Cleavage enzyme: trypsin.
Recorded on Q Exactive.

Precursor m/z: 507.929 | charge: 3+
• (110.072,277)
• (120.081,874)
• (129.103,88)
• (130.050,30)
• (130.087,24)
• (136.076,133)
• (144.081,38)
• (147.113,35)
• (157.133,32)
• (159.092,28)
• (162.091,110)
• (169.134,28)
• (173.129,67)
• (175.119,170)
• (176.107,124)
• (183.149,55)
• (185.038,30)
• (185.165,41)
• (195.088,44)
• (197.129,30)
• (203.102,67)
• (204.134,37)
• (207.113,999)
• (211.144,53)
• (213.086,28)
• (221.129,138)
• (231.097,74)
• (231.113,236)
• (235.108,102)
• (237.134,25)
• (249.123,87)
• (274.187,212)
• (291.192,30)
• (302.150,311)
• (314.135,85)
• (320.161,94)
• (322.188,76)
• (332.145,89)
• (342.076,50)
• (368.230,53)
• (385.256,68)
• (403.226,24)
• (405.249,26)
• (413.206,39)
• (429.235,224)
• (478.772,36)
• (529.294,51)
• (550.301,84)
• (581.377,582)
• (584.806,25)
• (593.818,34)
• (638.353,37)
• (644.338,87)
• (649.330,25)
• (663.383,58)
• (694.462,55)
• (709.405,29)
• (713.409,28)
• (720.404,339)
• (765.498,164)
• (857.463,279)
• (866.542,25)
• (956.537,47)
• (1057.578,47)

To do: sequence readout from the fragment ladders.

The 3+ precursor at m/z 507.929 corresponds to a neutral mass of 1520.765 Da.

Reading from the C-terminal end, the y series starts at water plus a proton (19.018):
y1 175.119: +156.101 = R
y2 274.187: +99.068 = V
y3 403.226: +129.039 = E
y4 550.301: +147.075 = F
y5 663.383: +113.082 = L/I
y6 720.404: +57.021 = G
y7 857.463: +137.059 = H
y8 956.537: +99.074 = V
y9 1057.578: +101.041 = T
MH+ minus the last y ion: 464.19 = a gap, left open

Putting the steps together: [464.19]TVHGLFEVR. This is not a full sequence. Each L may be isoleucine.

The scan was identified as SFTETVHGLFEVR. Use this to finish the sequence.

464.19 = SFTE (calculated 464.191)
The peptide's calculated mass is 1520.762 Da.

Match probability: 99%
Explained peaks: y(1) +R = 175.119 | y(2) +V = 274.187 | y(3) +E = 403.226 | y(4) +F = 550.301 | y(5) +L = 663.383 | y(6) +G = 720.404 | y(7) +H = 857.463 | y(7)++ = 429.235 | y(8) +V = 956.537 | y(8)++ = 478.772 | y(9) +T = 1057.578 | y(9)++ = 529.294 | y(10)++ +E = 593.818 | y(11)++ +T = 644.338 | b(2) +SF = 235.108 | y(10)-H2O++ = 584.806 | a(2) = 207.113 | internal HG = 195.088 | internal TE-CO = 203.102 | internal TE-H2O = 213.086 | internal TE = 231.097 | internal VH = 237.134 | internal TET-H2O = 314.135 | internal TET = 332.145 | imm H = 110.072 | imm F = 120.081
Likely co-fragmented peptide: FTALPVPIR, 2+, precursor 507.31. Ions: b(2) = 249.123 | b(3) = 320.161 | y(3) = 385.256 | y(5) = 581.377 | y(6) = 694.462 | y(7) = 765.498 | y(8) = 866.542